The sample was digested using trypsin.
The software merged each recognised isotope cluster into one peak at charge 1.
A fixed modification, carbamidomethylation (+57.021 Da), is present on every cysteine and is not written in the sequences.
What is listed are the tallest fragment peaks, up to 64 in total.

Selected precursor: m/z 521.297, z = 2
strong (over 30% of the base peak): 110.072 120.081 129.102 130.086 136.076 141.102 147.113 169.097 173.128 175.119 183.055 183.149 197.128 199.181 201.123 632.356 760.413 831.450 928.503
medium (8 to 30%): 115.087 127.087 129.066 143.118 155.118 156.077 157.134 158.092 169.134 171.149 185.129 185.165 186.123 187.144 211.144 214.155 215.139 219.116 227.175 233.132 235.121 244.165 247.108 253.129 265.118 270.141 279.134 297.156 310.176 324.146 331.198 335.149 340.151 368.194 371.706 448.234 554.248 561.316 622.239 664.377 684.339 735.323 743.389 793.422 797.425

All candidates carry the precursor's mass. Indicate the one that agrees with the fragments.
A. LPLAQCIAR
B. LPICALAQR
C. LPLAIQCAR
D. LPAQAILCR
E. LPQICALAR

Result: D, LPAQAILCR. Totals of matched b and y ions: 4 for A, 4 for B, 4 for C, 9 for D and 4 for E.

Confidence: very high
Assignments: 831.450 [y(7)] | 175.119 [y(1)] | 760.413 [y(6)] | 632.356 [y(5)] | 928.503 [y(8)] | 183.149 [a(2)] | 561.316 [y(4)] | 448.234 [y(3)] | 211.144 [b(2)] | 297.156 [internal PAQ] | 158.092 [y(1)-NH3] | 743.389 [y(6)-NH3] | 368.194 [internal PAQA] | 335.149 [y(2)]